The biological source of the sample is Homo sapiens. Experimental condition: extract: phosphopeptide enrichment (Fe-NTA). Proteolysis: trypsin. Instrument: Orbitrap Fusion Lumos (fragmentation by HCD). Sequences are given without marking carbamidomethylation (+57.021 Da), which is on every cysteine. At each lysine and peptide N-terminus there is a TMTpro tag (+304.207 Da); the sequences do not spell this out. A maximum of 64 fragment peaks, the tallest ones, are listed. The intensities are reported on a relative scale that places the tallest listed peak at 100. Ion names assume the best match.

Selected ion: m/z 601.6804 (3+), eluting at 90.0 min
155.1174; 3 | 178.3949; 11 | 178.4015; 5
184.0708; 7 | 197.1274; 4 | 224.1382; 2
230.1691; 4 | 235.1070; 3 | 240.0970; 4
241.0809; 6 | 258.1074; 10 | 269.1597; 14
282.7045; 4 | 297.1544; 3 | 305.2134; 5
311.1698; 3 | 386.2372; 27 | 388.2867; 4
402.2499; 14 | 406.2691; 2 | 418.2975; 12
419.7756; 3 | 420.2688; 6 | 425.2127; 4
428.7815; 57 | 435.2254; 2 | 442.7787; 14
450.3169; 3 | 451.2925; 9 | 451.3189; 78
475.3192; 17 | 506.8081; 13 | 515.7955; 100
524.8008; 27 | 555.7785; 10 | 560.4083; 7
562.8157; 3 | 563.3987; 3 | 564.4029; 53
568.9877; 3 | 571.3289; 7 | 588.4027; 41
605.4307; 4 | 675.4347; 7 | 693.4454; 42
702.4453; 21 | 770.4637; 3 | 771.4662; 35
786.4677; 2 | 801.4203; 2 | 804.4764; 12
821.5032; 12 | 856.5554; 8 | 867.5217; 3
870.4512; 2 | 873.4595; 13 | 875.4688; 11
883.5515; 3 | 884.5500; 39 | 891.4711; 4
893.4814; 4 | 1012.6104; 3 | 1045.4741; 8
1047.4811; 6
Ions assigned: {"451.32": "y1+ +K", "564.40": "y2+ +L", "282.70": "y2++", "693.45": "y3+ +E", "821.50": "y4+ +Q", "418.30": "b1+ +L", "475.32": "b2+ +G", "588.40": "b3+ +I", "702.45": "b4+ +N", "675.43": "y3-H2O+", "804.48": "y4-NH3+", "402.25": "y4-H2O++", "771.47": "b5-H3PO4+", "884.55": "b6-H3PO4+", "1012.61": "b7-H3PO4+", "560.41": "a3+", "240.10": "internal QE-H2O", "258.11": "internal QE", "305.21": "cleaved tag"}
Peptide: LGINS(+79.97)LQELK (almost certain)
Elemental formula: C65[13C]14H138N15[15N]4O25P
Error: -0.3 ppm
Matched intensity: 49%
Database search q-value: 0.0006
From protein: Tumor protein D52 (TPD52, P55327)
Position in protein: 111-120
Precursor neutral mass: 1802.019 Da
Stretches of unproven order: S5-L6